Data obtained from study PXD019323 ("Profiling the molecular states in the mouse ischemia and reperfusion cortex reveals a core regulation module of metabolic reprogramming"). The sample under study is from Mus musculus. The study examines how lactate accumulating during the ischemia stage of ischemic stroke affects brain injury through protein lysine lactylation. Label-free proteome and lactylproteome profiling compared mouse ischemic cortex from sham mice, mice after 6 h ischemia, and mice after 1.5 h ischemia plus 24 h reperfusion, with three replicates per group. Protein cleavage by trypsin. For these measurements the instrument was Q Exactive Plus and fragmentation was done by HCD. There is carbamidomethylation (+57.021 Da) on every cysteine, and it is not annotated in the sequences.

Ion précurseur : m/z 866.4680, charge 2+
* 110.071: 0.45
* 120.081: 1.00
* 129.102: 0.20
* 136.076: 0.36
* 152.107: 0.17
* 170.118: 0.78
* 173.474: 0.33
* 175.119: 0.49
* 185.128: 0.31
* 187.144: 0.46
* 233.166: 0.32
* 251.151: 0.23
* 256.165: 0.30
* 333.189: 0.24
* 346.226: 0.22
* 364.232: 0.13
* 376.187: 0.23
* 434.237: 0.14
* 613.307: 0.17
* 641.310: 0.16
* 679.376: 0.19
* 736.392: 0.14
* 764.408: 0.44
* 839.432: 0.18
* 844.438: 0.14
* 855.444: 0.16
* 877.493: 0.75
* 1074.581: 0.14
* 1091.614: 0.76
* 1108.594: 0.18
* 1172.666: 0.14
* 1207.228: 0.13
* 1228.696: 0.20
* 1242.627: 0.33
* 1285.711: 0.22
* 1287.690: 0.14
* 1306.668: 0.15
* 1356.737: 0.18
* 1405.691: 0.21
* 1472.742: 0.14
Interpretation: FLDAGHK(+86.04)LNFAVASR (confidence 90%)
Precursor error: +6.4 ppm
Bonds covered: 9 of 14
From protein: Protein disulfide-isomerase A3 (Pdia3, P27773)
Residues: 290-304
Measured neutral mass: 1730.921 Da
Residues whose order the peaks leave open: F1-L2, N9-V12, A13-S14
Assignments:
mz,ion
110.071,imm H
120.081,imm F
175.119,y1
233.166,a2
333.189,y3
376.187,b3
641.310,b6
736.392,y13++
764.408,y7
855.444,b7
877.493,y8
1074.581,y9-NH3
1091.614,y9
1228.696,y10
1285.711,y11
1356.737,y12